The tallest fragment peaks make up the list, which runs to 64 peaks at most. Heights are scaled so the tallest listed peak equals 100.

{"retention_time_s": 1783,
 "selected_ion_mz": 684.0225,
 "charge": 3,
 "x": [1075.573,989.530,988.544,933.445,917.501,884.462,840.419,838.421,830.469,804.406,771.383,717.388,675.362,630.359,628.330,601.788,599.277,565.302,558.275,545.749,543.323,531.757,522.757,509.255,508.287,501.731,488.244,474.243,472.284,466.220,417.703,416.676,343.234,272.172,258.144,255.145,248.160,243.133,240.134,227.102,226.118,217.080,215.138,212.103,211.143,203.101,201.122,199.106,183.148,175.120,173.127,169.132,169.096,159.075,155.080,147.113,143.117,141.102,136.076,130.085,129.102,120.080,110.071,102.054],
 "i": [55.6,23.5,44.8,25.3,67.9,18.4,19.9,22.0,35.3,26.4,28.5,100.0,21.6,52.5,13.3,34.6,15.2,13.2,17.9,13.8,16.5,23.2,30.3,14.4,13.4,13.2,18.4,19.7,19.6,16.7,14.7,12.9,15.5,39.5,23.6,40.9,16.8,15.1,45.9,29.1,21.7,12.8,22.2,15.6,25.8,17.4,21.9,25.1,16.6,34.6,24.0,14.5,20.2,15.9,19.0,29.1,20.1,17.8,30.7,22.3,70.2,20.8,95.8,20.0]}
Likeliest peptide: ISGLHGLC[Carbamidomethyl]HSASLSSATVPR
Confidence in the match: almost certain
Other possibilities: none close
Calculated monoisotopic mass: 2049.0426 Da; Error: +1.5 ppm; Intensity explained: 54%; Order not shown by the fragments: I1-S2, L4-H5, L7-C8
Identified fragments:
110.071 → imm(H)
159.075 → int. SA
173.127 → a(2)
175.120 → y(1)
201.122 → b(2)
240.134 → b(3)-H2O
255.145 → y(2)-NH3
258.144 → b(3)
272.172 → y(2)
472.284 → y(4)
488.244 → b(9)++
508.287 → b(5)
522.757 → b(10)-H2O++
531.757 → b(10)++
543.323 → y(5)
558.275 → b(11)-H2O++
565.302 → b(6)
601.788 → b(12)-H2O++
630.359 → y(6)
717.388 → y(7)
830.469 → y(8)
838.421 → b(8)
840.419 → b(17)++
917.501 → y(9)
988.544 → y(10)
1075.573 → y(11)

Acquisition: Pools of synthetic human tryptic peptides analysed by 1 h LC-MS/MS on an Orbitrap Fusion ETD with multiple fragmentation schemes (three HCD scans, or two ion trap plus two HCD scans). The sample: run type: standard. Fragmentation | HCD. These are synthetic peptides, not a digest.